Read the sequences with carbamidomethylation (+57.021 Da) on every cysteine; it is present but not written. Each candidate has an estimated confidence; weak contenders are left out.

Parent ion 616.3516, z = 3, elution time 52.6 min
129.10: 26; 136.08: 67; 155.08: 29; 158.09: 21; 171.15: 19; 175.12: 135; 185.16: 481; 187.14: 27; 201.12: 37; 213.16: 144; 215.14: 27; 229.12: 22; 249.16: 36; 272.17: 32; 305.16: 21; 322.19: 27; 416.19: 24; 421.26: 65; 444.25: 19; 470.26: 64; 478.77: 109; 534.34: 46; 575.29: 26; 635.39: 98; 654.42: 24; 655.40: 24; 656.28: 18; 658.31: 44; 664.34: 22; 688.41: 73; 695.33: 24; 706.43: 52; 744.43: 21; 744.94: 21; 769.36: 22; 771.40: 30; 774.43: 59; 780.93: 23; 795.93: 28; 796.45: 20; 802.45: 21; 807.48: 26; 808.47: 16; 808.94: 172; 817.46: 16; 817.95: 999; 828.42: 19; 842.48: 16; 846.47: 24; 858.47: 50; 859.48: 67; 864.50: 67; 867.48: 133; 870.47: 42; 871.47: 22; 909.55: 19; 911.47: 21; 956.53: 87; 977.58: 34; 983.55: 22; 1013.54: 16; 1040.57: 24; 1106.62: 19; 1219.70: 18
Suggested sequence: LVSGDRIELGTATIVFR
Confidence in the match: 0.99
Mods: none | Molecular formula: C82H139N23O25 | Calculated monoisotopic mass: 1846.0312 Da | Protein's organism: Frankia alni | Precursor neutral mass: 1846.033 Da | Order taken from the database: G4-D5
Peak labels: 158.09: y1-NH3, 175.12: y1, 185.16: a2, 187.14: int. TI-CO, 213.16: b2, 215.14: int. TI, 305.16: y2-NH3, 322.19: y2, 416.19: int. SGDR, 421.26: y3, 534.34: y4, 635.39: y5, 688.41: y12²⁺, 706.43: y6, 774.43: y14²⁺, 807.48: y7, 808.94: y15-H2O²⁺, 817.95: y15²⁺, 842.48: a8, 846.47: y8-H2O, 858.47: y16-H2O²⁺, 864.50: y8, 867.48: y16²⁺, 870.47: b8, 977.58: y9, 983.55: b9, 1040.57: b10, 1106.62: y10, 1219.70: y11

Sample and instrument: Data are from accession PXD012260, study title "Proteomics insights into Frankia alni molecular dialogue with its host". Sample species: Frankia alni ACN14a. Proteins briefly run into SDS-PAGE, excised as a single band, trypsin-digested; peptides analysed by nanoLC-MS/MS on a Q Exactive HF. The sample: strain: ACN14a. The proteins had been digested by trypsin.